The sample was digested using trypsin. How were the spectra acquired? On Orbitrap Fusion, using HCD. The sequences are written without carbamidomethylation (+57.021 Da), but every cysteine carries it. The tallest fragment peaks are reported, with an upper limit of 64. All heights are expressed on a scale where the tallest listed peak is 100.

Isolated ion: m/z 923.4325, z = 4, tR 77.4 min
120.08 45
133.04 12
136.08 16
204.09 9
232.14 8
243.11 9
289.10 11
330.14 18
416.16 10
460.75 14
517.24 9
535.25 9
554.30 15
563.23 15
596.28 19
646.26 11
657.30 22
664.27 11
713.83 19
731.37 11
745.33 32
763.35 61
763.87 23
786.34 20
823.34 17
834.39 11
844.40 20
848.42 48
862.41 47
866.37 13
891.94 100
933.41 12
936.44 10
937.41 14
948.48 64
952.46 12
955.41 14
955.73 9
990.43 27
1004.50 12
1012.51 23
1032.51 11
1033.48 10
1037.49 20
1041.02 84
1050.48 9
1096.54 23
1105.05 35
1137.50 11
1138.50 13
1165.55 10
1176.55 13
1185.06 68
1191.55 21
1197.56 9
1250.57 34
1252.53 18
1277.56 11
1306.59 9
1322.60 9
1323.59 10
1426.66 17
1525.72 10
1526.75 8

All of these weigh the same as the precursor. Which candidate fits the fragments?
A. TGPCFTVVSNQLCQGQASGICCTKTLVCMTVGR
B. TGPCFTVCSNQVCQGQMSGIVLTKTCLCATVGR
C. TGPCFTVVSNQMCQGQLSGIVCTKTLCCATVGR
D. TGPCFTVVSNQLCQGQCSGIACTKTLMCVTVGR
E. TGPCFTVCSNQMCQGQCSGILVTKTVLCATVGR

Option: C; peptide: TGPCFTVVSNQMCQGQLSGIVCTKTLCCATVGR.

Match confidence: 99%
Peak labels:
120.08  immonium F
133.04  immonium C(cam)
232.14  y2
243.11  int(NQ)
289.10  int(CQ)
330.14  int(SNQ)
416.16  b4
563.23  b5
646.26  b6-H2O
664.27  b6
713.83  y12^2+
745.33  b7-H2O
763.35  b7
823.34  y7
844.40  b8-H2O
848.42  y15^2+
862.41  b8
891.94  y16^2+
936.44  y8
948.48  y17^2+
1012.51  y18^2+
1032.51  y19-NH3^2+
1037.49  y9
1041.02  y19^2+
1096.54  y20-NH3^2+
1105.05  y20^2+
1176.55  y21-NH3^2+
1185.06  y21^2+
1191.55  b11
1250.57  y22^2+
1322.60  b12
1426.66  y12
1525.72  y13